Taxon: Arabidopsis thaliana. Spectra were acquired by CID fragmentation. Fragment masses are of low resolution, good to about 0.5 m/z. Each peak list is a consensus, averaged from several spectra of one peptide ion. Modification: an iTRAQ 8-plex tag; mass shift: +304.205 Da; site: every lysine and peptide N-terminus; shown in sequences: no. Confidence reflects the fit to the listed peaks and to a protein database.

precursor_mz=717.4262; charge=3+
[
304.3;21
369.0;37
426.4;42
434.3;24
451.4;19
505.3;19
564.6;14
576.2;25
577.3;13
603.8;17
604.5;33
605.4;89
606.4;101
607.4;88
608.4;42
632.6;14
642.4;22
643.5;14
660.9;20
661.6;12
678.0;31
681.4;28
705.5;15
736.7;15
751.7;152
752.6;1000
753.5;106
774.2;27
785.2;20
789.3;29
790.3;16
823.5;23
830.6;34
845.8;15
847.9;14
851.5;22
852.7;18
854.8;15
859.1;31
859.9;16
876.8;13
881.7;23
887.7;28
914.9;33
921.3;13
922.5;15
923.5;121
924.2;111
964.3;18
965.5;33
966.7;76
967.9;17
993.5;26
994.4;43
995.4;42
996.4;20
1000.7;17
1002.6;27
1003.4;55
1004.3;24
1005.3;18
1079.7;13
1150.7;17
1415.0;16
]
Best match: EAVLIGIALDDEKR (confidence 99%)
PTMs: only the fixed ones
Elemental formula: C81[13C]14H164N24[15N]2O29
Matched intensity: 14%
Species: Arabidopsis thaliana
Order taken from the database: A8-L9, K13-R14
Interpreted peaks:
m/z 966.7: y5
m/z 426.4: y4(2+)
m/z 369.0: y3(2+)
m/z 830.6: b5
m/z 604.5: b3
m/z 859.1: y13(2+)
m/z 887.7: b6
m/z 774.2: y11(2+)
m/z 576.2: y7(2+)
m/z 434.3: b1
m/z 823.5: y12(2+)
m/z 851.5: y4
m/z 304.3: y2(2+)
m/z 1150.7: y7